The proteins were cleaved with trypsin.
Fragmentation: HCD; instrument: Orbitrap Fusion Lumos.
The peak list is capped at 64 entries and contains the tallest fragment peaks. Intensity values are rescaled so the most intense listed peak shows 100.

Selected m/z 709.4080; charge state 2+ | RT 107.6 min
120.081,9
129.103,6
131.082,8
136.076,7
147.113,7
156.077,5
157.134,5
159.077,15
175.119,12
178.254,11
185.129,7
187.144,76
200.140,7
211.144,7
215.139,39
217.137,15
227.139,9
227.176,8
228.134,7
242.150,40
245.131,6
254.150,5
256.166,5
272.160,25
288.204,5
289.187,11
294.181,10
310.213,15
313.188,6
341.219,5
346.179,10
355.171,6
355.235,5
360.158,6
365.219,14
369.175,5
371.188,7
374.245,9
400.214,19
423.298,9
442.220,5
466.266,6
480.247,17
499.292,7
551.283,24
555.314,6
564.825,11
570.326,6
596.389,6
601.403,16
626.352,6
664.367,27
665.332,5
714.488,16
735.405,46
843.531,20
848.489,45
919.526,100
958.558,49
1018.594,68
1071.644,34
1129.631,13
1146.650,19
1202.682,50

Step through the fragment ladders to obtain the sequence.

The precursor at m/z 709.4080, charge 2+, has a neutral mass of 1416.801 Da.

y-ion ladder, read starting at the C-terminus, from H2O plus a proton (19.018):
y1 147.113: +128.095 = K
y2 294.181: +147.068 = F
y3 365.219: +71.038 = A
y4 480.247: +115.028 = D
y5 551.283: +71.036 = A
y6 664.367: +113.084 = L/I
y7 735.405: +71.038 = A
y8 848.489: +113.084 = L/I
y9 919.526: +71.037 = A
y10 1018.594: +99.068 = V
y11 1146.650: +128.056 = Q
End of the y ladder to MH+: 271.16 = residues not identified by this step

b series, reading in from the N-terminus, initial value a proton (1.007):
b2 159.077: +158.070 = possibly A + S, or G + T
b3 272.160: +113.083 = L/I
b5 499.292: +227.132 = possibly A + R, or L/I + N, or Q + V
b6 570.326: +71.034 = A

Putting the steps together: [gap 158.070]LQVALALADAFK. This is not a full sequence. Each L may be isoleucine.

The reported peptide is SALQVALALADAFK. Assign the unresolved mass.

The gap of 158.070 is SA, calculated 158.069.
The peptide's calculated mass is 1416.798 Da.

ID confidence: high
Identified fragments:
ion	m/z
imm F	120.081
y1-H2O	129.103
a2	131.082
y1	147.113
internal AL-CO	157.134
b2	159.077
internal AL	185.129
internal QV-CO	200.140
internal QV	228.134
internal LQ	242.150
b3-H2O	254.150
internal ALA	256.166
b3	272.160
y2	294.181
internal ALQ	313.188
internal LQV	341.219
internal VALA	355.235
y3	365.219
y4	480.247
b5	499.292
y5	551.283
y11-H2O^2	564.825
b6	570.326
y6	664.367
y7	735.405
y8	848.489
y9	919.526
y10	1018.594
y11-NH3	1129.631
y11	1146.650